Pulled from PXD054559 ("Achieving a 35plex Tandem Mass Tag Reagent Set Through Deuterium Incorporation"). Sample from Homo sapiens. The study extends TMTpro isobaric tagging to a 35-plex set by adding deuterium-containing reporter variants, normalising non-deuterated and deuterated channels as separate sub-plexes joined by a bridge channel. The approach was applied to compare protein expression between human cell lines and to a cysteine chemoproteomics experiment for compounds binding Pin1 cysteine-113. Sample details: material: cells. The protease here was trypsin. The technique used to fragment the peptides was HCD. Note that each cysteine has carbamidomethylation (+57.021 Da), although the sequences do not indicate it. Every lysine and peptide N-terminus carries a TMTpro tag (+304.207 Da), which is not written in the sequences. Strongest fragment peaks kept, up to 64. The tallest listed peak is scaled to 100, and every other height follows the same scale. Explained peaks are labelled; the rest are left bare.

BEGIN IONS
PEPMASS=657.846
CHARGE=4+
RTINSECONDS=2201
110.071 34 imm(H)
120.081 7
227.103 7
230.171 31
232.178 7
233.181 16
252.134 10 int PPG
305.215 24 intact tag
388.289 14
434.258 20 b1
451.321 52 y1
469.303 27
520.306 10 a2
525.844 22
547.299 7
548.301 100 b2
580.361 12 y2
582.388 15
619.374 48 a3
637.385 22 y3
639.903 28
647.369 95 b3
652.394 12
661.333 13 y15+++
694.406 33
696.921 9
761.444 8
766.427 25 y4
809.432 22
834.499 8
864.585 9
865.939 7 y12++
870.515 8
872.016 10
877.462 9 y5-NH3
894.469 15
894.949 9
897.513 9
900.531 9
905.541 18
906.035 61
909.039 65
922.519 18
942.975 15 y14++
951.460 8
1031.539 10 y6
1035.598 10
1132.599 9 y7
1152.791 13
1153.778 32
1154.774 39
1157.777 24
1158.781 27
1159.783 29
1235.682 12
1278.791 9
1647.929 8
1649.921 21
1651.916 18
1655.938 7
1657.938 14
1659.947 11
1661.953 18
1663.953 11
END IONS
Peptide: ENVPPGPEVCITHQEGEK (0.99)
Modifications: only the fixed ones | Chemical formula: C101[13C]14H184N26[15N]4O37S | Calculated monoisotopic mass: 2627.3510 Da | Intensity explained: 39% | Cleavages seen: 11 of 17 | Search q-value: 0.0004 | Taxon: Homo sapiens | Precursor neutral mass: 2627.355 Da | Order taken from the database: P5-G6, P7-I11, H13-Q14